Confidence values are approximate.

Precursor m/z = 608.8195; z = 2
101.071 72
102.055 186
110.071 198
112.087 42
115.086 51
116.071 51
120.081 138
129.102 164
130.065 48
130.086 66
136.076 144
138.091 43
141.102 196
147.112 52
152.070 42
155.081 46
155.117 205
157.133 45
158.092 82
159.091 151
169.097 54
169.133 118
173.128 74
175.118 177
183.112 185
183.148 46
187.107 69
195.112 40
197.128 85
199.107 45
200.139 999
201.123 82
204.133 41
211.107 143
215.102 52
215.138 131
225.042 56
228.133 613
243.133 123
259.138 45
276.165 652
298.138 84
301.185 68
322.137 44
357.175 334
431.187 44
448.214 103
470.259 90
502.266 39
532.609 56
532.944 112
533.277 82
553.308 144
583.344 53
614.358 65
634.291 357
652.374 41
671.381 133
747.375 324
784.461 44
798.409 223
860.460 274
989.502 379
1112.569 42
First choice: NLEIIWGDTR (prob. 0.99)
Modifications: none; Formula: C54H85N15O17; Monoisotopic mass: 1215.6248 Da; Explained intensity: 59%; Bond coverage: 7 of 9; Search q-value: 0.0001; From protein: receptor protein-tyrosine kinase (bma-let-23, A0A0I9N7Q7); Neutral mass: 1215.624 Da; Residues the ladder does not order: N1-L2, G7-D8
Annotation:
* 102.06 = immonium E
* 112.09 = immonium R-NH3
* 158.09 = y1-NH3
* 159.09 = immonium W
* 175.12 = y1
* 200.14 = a2
* 211.11 = b2-NH3
* 215.14 = int. LE-CO
* 228.13 = b2
* 243.13 = int. LE
* 259.14 = y2-NH3
* 276.17 = y2
* 357.18 = b3
* 431.19 = y4-NH3
* 448.21 = y4
* 470.26 = b4
* 583.34 = b5
* 634.29 = y5
* 747.38 = y6
* 860.46 = y7
* 989.50 = y8

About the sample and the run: The sample analysed here came from Brugia malayi. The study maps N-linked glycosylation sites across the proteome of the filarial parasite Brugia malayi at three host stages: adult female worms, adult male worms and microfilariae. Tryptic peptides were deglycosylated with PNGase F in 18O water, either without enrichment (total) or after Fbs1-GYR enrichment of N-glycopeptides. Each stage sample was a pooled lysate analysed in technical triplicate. Experimental condition: material: whole worms; time: adult male; treatment: PNGase F deglycosylation in 18O water; extract: total tryptic peptides (no enrichment). Proteolytic enzyme: trypsin. Acquired on Q Exactive.